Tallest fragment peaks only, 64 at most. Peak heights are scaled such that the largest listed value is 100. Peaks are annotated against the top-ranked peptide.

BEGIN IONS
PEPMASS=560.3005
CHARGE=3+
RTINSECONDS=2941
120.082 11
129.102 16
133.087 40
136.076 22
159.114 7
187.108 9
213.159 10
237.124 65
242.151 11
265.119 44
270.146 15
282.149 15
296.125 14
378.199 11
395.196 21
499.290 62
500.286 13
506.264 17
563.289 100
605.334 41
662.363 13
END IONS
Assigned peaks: 395.196 y3 +TM(+15.99)K, 563.289 y5 +PA, 282.149 y5^2, 662.363 y6 +V, 265.119 b2 +TY, 378.199 b3 +L, 506.264 b4 +Q, 605.334 b5 +V, 129.102 y1-H2O, 499.290 y5-CH4SO, 237.124 a2, 159.114 internal SV-CO, 187.108 internal SV, 242.151 internal LQ, 270.146 internal PAT, 136.076 imm Y
Plausible peptides: {"TYLQVPESVVPATM(+15.99)K": "99%"}
Mods: oxidation on M14
Formula: C75H123N17O24S
Calculated monoisotopic mass: 1677.8648 Da
Bonds covered: 7 of 14
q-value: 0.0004
Stretches of unproven order: T1-Y2, P6-V9, P11-A12, T13-K15

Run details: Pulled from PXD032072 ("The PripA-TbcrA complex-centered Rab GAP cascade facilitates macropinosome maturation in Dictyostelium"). The sample originates from Dictyostelium discoideum. Protease: trypsin. Mass spectrometer: Q Exactive. Fragmentation method: HCD.